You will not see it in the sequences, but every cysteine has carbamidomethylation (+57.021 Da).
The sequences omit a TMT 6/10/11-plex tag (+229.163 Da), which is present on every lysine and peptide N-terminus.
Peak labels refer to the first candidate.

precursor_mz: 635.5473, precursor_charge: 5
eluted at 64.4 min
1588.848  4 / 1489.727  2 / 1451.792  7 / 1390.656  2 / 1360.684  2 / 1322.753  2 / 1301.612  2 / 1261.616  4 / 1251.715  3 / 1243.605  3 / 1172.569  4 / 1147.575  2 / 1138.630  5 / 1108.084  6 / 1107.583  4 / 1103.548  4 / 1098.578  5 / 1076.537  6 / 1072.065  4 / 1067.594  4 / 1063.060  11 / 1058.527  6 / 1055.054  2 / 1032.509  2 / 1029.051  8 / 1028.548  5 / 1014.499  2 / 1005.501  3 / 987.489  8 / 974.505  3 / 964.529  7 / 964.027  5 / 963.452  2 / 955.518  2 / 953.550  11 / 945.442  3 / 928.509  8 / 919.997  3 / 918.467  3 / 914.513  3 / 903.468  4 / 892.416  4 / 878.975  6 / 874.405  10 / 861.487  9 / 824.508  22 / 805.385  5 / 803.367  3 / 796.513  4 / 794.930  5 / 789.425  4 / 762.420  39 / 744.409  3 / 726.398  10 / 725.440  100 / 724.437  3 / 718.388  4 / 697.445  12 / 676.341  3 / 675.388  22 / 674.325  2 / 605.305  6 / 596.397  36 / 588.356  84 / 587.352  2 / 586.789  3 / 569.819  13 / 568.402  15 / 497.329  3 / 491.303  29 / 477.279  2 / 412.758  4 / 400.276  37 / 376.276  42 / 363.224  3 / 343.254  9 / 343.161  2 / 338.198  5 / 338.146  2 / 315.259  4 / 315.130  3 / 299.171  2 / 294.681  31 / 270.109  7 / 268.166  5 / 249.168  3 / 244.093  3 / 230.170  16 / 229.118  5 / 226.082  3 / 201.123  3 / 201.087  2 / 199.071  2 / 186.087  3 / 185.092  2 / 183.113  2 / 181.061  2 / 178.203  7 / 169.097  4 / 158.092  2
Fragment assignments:
ion	m/z
y1	376.276
y2	491.303
y3	588.356
y3 2+	294.681
y4	675.388
y4 2+	338.198
y5	762.420
y6	861.487
b1	343.254
b2	400.276
b3	497.329
b4	596.397
b5	725.440
b6	824.508
b7	953.550
b8	1067.594
b9	1138.630
b10	1251.715
b11	1322.753
b12	1451.792
b13	1588.848
b13 2+	794.930
b15 2+	878.975
b16 2+	928.509
b17 2+	964.027
b18 2+	1028.548
b19 2+	1072.065
b20 2+	1107.583
y5-H2O	744.409
b16-NH3 2+	919.997
b17-NH3 2+	955.518
b19-H2O 2+	1063.060
b20-H2O 2+	1098.578
a1	315.259
a4	568.402
a5	697.445
a6	796.513
internal NA-CO	158.092
internal PA	169.097
internal SP	185.092
internal NA	186.087
internal AE	201.087
internal VE-CO	201.123
internal EN-H2O	226.082
internal VE	229.118
internal EN	244.093
internal PAV	268.166
internal NAL	299.171
internal ENA	315.130
internal AEH	338.146
internal VEN	343.161
tag ion	230.170
b17 2+ isotope	964.529
b18 2+ isotope	1029.051
b20 2+ isotope	1108.084
Peptide call: IGPVEVENALAEHPAVAESAVVSSPDK (prob. 0.99)
Mods: only the fixed ones | Elemental formula: C134[13C]8H231N33[15N]2O46 | Monoisotopic mass: 3172.7022 Da | Precursor mass error: -0.6 ppm | Share of listed intensity explained: 79% | Protein: Acyl-coenzyme A synthetase ACSM1, mitochondrial (Acsm1, Q91VA0) | Neutral mass: 3172.700 Da

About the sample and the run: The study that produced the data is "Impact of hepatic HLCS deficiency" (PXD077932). Species of origin: Mus musculus. Sample details: run type: fraction series; material: liver; genotype: Hlcs floxed; time: 24 h fasted; tmt mix: eGFP-injected control and iCre-injected Hlcs liver knockout; fraction: 14. Peptides were generated by digestion with trypsin. Spectra from Orbitrap Fusion Lumos, fragmentation method HCD.